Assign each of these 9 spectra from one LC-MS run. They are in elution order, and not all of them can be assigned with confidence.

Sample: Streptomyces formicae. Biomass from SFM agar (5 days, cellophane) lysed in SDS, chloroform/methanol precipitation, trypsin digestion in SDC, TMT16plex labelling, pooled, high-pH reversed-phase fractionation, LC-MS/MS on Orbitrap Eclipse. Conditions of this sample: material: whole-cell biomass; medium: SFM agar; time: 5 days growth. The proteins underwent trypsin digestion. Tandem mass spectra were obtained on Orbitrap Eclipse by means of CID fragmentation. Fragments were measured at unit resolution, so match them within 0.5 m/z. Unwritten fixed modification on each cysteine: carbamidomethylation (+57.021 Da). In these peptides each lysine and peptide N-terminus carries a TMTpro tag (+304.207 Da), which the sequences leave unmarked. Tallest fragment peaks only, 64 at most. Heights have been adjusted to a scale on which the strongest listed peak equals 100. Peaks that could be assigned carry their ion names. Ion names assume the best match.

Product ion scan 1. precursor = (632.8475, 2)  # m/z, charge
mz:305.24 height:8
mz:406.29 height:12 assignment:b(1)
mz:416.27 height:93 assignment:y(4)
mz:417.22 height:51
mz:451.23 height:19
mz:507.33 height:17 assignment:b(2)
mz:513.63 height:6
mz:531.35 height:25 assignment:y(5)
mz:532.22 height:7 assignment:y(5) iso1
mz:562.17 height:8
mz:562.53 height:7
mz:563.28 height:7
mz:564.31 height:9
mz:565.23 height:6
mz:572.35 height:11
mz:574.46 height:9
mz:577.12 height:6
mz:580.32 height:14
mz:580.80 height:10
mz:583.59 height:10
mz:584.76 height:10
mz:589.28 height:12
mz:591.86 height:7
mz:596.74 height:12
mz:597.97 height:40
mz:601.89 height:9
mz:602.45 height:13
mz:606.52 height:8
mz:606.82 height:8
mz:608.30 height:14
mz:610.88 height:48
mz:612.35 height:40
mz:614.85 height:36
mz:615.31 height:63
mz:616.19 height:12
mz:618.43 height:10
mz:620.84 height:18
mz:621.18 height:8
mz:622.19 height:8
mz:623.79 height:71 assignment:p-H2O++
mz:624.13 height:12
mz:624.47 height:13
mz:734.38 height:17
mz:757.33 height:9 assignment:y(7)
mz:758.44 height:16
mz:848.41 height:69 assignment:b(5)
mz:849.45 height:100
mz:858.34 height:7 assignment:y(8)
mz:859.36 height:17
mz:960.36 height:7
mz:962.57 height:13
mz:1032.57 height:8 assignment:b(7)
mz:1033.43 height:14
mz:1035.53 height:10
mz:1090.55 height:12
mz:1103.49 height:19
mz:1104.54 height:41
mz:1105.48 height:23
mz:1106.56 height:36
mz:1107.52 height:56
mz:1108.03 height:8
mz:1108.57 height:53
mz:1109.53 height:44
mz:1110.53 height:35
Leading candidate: TTPEDIAGR as its M+1 isotope [0.95]
Modifications: only the fixed ones
Protein match: Putative ATPase (KY5_1602, A0A291Q4D4)
Location: 184-192

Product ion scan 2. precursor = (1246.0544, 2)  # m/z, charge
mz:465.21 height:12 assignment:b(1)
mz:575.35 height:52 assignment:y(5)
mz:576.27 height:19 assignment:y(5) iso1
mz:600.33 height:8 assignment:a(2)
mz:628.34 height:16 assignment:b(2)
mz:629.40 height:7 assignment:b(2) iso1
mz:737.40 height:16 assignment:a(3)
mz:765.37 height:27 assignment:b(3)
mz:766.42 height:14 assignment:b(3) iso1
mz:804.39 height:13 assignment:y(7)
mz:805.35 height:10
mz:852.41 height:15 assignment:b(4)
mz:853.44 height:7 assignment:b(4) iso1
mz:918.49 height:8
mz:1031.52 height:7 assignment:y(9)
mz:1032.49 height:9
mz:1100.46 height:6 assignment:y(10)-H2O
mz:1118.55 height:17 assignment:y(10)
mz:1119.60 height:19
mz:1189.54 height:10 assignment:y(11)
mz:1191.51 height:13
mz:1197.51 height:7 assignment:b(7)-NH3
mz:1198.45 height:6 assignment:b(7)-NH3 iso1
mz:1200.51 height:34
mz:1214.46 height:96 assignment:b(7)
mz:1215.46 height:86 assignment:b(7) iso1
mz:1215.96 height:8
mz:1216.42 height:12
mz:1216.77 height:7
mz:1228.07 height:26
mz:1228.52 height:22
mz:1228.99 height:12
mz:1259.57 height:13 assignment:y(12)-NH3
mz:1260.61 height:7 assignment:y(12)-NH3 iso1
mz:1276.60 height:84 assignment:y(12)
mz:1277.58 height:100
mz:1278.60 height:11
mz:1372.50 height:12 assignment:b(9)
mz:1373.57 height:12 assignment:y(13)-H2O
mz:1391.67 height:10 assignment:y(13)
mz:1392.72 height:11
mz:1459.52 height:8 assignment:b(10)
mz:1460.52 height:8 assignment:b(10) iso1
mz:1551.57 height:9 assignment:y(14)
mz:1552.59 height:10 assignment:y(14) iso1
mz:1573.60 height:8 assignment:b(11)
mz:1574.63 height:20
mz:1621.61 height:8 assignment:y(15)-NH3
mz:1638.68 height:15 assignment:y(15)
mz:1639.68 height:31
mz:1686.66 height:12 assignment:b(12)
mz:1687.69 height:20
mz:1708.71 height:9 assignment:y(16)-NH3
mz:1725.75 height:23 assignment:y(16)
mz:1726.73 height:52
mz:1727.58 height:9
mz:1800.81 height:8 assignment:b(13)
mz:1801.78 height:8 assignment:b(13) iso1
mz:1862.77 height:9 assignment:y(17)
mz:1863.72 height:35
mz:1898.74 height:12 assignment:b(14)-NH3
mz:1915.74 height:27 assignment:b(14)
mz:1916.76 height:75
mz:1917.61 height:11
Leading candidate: CYHSSCDSASNINDTALDR as its M+1 isotope [0.99]
Modifications: only the fixed ones
Protein match: Aminopeptidase Y (Arg, Lys, Leu preference) (KY5_6276c, A0A291QII5)
Location: 289-307

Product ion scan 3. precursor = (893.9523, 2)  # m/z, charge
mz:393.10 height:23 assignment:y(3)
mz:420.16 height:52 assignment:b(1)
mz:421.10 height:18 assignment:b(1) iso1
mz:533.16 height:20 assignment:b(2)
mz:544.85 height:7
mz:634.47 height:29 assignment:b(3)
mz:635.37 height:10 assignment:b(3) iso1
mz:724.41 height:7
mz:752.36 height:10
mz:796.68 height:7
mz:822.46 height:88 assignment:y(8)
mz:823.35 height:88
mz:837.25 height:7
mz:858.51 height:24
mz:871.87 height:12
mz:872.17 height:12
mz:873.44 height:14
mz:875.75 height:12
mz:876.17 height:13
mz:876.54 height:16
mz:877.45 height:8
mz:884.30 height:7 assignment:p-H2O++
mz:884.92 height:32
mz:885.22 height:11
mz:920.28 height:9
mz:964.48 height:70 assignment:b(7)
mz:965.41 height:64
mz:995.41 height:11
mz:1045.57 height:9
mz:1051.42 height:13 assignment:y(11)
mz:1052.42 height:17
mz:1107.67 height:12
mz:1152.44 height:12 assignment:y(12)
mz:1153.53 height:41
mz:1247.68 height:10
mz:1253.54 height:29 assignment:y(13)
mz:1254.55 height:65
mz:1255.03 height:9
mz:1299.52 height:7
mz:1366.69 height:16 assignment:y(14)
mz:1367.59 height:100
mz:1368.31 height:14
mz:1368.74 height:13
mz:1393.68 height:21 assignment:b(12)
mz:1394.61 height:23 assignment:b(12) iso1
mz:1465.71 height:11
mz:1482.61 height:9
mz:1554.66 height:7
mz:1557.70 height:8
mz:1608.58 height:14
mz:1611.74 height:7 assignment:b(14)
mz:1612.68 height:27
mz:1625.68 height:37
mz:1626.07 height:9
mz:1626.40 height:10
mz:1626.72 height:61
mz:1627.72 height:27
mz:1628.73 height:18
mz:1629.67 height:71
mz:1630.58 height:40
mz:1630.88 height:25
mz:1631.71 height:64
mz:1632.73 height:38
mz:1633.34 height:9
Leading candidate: DITTGGDAASAEAFR as its M+1 isotope [0.99]
Modifications: only the fixed ones
Protein match: Siderophore biosynthesis non-ribosomal peptide synthetase modules, Bacillibactin synthetase component F (KY5_0656c, A0A291Q2H8)
Location: 716-730

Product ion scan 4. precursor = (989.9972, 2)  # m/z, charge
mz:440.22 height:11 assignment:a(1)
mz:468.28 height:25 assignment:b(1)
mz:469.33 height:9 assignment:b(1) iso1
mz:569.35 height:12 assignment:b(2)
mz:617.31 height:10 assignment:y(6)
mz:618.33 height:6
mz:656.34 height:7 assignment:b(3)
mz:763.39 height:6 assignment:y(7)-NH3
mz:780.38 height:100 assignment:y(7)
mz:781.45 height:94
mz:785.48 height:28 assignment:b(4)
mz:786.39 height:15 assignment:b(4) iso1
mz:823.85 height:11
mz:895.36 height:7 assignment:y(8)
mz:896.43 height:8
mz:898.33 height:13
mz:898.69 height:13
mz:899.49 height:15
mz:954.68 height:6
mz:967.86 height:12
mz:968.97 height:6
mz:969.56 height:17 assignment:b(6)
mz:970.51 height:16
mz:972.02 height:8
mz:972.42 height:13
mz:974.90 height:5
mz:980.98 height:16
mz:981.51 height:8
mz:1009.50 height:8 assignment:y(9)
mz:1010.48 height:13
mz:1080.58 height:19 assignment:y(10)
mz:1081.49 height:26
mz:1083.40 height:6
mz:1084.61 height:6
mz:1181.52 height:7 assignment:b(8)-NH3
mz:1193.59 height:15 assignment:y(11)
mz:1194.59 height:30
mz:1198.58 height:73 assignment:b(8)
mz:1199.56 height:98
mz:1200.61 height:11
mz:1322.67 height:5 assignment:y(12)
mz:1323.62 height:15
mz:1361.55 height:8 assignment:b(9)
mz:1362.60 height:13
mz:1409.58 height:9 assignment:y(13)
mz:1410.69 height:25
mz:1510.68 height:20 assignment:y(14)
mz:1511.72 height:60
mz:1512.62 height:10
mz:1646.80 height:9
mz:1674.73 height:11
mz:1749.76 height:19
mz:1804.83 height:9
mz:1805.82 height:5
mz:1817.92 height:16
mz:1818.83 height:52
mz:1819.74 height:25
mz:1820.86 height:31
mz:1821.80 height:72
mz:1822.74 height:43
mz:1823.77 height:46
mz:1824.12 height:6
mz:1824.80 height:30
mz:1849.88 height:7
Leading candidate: YTSELANDYGNLASR as its M+1 isotope [0.60]; else YTSELAN(+0.98)DYGNLASR [0.35]; else YTSELANDYGN(+0.98)LASR [0.05]
A deamidated peptide is hard to tell from a heavier isotope of the unmodified one.
Protein match: Methionine--tRNA ligase (metG, A0ABY3WHZ4)
Location: 365-379

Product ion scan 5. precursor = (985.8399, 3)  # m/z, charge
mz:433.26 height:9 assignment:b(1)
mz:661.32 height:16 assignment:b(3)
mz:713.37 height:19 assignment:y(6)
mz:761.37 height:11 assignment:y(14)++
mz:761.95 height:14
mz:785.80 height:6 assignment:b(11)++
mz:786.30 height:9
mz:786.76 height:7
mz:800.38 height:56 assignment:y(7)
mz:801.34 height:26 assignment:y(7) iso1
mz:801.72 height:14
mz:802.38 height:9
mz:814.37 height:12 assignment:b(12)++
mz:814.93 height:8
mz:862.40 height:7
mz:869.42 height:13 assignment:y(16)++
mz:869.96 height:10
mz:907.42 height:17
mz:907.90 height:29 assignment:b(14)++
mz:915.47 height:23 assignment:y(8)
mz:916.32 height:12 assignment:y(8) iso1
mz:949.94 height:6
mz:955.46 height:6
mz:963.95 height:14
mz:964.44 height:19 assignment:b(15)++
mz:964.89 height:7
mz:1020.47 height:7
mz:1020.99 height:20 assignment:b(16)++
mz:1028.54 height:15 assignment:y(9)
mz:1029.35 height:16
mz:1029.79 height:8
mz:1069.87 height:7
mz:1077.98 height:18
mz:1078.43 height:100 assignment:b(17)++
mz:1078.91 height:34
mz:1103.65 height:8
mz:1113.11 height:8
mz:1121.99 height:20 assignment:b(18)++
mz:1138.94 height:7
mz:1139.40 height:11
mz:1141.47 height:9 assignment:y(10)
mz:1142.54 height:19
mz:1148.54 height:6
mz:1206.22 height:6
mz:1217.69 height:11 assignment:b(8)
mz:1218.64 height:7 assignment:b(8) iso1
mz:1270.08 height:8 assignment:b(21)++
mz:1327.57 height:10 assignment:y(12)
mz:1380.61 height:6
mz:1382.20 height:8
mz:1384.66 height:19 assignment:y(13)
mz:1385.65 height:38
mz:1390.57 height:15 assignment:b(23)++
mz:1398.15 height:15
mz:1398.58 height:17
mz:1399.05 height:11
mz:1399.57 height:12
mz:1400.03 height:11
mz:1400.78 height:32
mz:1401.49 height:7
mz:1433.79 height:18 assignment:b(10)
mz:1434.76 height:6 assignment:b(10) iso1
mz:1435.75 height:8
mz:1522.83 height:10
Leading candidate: QLDTVQIDTDHGGELIDSPAQLER as its M+1 isotope [0.95]
Modifications: only the fixed ones
Protein match: Putative DNA-binding protein (KY5_5009c, A0A291QET7)
Location: 251-274

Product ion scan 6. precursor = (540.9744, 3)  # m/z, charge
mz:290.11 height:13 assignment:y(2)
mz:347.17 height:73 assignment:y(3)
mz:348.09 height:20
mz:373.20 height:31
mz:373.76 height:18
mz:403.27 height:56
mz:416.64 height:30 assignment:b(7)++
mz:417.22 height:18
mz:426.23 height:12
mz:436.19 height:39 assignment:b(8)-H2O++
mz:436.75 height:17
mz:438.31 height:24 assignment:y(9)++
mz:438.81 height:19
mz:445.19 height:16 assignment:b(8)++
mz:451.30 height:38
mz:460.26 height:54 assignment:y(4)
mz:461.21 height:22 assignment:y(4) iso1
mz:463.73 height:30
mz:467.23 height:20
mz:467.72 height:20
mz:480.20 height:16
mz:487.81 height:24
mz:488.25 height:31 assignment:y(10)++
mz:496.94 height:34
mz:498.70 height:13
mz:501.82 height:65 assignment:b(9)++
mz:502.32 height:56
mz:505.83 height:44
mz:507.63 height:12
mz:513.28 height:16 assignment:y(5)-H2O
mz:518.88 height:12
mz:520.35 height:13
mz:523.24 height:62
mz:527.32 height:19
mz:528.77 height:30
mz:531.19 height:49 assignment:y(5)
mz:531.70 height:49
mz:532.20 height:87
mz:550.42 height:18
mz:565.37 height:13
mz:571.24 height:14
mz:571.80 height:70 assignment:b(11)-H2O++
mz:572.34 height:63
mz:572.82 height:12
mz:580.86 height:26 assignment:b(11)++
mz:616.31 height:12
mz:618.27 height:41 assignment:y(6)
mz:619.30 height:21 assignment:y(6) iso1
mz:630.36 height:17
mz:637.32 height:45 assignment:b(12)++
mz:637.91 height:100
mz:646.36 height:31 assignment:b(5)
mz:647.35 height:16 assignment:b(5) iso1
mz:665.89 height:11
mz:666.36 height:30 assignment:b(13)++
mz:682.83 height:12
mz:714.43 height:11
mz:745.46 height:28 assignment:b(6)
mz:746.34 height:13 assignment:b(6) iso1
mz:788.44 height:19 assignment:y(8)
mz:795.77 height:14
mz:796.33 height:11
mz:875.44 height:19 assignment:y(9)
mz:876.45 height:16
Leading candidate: GGGGLVSGLSAIGDR as its M+1 isotope [0.99]
Modifications: only the fixed ones
Protein match: Alpha,alpha-trehalose-phosphate synthase [UDP-forming] (KY5_3675, A0A291QB44)
Location: 37-51

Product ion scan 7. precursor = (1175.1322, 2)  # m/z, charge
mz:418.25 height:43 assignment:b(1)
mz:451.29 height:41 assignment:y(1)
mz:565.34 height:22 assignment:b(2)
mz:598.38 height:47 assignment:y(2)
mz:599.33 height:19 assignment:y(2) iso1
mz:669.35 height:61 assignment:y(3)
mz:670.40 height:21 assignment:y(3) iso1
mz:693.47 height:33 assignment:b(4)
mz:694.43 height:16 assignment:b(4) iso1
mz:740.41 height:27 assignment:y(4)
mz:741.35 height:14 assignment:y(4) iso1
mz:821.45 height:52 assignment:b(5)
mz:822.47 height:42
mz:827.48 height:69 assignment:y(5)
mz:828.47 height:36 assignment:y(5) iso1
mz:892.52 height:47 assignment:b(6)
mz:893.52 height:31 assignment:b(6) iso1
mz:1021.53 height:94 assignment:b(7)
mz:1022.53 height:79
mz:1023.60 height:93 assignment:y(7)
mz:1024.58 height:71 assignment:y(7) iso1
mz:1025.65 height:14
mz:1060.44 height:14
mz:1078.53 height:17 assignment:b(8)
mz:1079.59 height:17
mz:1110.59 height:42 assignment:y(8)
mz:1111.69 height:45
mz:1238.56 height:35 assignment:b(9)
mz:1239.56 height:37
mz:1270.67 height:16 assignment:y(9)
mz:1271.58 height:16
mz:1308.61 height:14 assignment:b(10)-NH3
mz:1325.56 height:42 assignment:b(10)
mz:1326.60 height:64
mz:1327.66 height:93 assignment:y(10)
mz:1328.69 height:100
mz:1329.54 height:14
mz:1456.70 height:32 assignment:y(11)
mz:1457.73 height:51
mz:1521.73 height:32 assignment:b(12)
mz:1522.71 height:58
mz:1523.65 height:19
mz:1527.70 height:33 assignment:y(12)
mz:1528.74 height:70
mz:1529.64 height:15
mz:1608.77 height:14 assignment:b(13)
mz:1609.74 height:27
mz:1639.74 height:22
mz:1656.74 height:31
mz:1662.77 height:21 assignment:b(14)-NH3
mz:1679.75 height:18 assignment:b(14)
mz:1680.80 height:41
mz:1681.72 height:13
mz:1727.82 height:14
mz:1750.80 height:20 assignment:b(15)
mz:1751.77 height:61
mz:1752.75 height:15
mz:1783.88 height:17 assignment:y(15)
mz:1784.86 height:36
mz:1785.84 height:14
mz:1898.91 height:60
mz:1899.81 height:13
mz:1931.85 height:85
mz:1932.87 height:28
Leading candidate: IFGAQAEGCSPVSAAFK as its M+1 isotope [0.95]
Modifications: only the fixed ones

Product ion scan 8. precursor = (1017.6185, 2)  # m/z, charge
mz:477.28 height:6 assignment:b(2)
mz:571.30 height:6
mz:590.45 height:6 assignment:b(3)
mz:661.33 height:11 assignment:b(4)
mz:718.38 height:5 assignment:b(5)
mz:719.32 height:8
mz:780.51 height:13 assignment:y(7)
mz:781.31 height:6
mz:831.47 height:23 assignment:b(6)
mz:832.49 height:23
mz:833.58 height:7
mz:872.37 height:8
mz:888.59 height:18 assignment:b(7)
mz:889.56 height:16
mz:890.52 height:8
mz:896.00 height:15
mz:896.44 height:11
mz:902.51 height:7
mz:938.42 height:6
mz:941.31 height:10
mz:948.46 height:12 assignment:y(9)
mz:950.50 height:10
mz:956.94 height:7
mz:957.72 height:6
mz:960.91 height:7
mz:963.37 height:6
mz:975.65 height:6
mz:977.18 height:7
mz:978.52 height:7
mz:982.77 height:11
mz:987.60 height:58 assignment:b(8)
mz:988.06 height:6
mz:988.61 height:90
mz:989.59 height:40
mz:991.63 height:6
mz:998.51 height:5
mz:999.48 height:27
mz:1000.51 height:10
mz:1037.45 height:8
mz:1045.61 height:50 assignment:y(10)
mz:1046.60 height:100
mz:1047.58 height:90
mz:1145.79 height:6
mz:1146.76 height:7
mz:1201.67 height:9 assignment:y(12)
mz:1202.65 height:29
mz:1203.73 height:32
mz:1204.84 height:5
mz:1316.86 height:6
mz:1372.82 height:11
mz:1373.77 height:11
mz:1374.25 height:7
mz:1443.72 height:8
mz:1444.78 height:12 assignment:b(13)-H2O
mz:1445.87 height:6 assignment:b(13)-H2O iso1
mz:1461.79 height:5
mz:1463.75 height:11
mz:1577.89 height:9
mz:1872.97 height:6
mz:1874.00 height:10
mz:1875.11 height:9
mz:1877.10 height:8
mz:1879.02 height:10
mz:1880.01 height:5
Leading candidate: TALAGIGVPPAPILPGQR as its M+2 isotope [0.98]
Modifications: only the fixed ones
Protein match: 4'-phosphopantetheinyl transferase entD (KY5_0438, A0A291Q1T9)
Location: 62-79

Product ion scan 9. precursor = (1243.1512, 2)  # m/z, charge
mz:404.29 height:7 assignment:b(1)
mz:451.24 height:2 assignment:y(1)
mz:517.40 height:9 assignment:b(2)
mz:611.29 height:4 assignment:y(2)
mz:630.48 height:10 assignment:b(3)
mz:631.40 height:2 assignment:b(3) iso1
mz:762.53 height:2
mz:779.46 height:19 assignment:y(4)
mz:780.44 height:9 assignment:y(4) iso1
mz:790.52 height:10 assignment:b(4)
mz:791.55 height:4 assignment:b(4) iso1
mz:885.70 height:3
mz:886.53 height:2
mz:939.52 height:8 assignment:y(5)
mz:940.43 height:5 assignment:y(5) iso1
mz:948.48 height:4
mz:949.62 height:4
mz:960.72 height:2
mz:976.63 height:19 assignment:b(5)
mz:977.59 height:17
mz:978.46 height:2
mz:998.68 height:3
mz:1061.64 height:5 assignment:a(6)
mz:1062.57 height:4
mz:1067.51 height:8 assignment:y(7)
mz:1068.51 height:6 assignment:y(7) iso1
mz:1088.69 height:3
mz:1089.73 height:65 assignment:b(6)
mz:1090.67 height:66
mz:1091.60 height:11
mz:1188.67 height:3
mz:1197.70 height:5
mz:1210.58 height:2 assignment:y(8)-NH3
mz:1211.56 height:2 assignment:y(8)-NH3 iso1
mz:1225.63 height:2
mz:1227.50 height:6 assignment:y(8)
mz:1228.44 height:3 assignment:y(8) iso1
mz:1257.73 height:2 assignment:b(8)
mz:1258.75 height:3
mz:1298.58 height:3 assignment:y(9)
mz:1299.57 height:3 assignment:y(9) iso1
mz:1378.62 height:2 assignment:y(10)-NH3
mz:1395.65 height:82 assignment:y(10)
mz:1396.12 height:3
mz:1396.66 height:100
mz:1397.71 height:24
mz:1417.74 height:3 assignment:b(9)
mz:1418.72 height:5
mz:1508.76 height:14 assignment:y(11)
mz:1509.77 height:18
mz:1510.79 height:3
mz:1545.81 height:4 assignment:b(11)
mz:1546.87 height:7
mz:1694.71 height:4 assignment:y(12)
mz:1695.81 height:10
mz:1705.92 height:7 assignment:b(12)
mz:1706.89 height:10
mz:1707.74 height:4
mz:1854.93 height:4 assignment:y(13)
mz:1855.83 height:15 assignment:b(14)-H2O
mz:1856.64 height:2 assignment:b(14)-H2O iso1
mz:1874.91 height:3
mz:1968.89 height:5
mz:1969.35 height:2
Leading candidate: VLLCWLPACGACPACK as its M+1 isotope [0.99]
Modifications: only the fixed ones
Protein match: Alcohol dehydrogenase (KY5_2365c, A0A291Q7B1)
Location: 83-98